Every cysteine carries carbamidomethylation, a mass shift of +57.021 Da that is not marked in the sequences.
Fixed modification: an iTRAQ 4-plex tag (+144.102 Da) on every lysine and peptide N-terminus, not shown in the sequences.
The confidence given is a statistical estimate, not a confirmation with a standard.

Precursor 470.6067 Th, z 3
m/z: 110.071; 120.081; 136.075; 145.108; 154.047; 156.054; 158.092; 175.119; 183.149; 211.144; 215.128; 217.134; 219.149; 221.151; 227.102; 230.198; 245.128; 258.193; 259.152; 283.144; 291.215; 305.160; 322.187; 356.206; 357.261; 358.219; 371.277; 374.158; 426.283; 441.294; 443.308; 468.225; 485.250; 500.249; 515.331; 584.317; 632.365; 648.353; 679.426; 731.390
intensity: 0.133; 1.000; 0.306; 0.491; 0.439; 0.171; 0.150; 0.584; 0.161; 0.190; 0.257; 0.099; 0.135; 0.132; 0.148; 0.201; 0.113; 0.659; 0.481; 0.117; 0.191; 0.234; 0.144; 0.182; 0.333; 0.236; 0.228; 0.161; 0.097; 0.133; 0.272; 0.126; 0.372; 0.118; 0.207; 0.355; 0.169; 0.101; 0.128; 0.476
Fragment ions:
y1 +R 175.119
y2 +F 322.187
y3 +Y 485.250
y4 +V 584.317
y5 +F 731.390
b1 +N 259.152
b2 +P 356.206
b5 +LPI 679.426
y1-NH3 158.092
y2-NH3 305.160
y3-NH3 468.225
a3 441.294
int PL-CO 183.149
int PL 211.144
F immonium 120.081
Y immonium 136.075
whole tag 145.108
Best hit: NPLPIFVYFR, 0.99
Mods: only the fixed ones
Formula: C68[13C]3H104N15[15N]O14
Calculated monoisotopic mass: 1408.7989 Da
Error: -0.4 ppm
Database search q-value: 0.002
Protein match: Hyaluronidase-5 (Hyal5, Q812F3)
Organism: Mus musculus
Precursor neutral mass: 1408.798 Da
Residues whose order the peaks leave open: L3-I5

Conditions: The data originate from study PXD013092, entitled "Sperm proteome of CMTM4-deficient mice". Material from Mus musculus was analysed. Enzymatic digestion was performed using trypsin. Instrument = Q Exactive.